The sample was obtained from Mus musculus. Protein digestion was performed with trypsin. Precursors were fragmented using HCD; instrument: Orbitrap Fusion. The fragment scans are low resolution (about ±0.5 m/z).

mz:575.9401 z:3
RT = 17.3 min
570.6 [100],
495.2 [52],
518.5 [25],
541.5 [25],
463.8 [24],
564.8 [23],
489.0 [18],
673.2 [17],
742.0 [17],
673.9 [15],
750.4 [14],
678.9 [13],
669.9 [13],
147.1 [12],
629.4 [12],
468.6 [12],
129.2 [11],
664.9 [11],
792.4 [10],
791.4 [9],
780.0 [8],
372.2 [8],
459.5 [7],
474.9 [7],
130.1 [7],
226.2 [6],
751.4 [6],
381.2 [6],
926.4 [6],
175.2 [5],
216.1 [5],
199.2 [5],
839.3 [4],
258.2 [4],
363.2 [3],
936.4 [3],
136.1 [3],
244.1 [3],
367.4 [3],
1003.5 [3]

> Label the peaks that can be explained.
495.2 [y13(3+)], 541.5 [a5], 489.0 [b9(2+)], 742.0 [y13(2+)], 750.4 [y6], 459.5 [y4], 751.4 [y6 isotope], 175.2 [y1], 363.2 [b3-H2O], 136.1 [imm(Y)], 244.1 [b2]

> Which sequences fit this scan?
* NEHSTVNGHYQNGIR, 0.99